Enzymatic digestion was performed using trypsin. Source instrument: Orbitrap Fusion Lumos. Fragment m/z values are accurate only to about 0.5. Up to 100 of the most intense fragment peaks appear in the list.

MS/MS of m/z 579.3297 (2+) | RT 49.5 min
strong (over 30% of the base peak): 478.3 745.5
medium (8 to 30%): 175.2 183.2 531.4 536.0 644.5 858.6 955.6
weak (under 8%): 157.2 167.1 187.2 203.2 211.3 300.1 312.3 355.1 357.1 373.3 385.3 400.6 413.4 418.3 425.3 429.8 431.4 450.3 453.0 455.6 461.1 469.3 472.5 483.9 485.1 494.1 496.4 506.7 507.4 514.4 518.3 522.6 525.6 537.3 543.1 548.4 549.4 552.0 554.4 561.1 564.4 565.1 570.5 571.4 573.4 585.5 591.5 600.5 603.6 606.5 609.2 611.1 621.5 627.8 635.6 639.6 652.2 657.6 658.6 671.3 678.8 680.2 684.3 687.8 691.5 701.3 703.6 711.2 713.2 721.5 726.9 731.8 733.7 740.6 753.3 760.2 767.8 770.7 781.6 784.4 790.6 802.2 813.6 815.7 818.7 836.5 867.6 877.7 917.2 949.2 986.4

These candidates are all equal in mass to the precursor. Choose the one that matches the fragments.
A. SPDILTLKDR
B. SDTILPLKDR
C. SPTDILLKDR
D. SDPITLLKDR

Chosen: D (SDPITLLKDR).

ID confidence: secure
Explained peaks:
157.2 → y1-H2O
175.2 → y1 or a2
203.2 → b2
300.1 → b3
418.3 → y3
478.3 → y8(2+)
531.4 → y4
536.0 → y9(2+)
644.5 → y5
745.5 → y6
858.6 → y7
955.6 → y8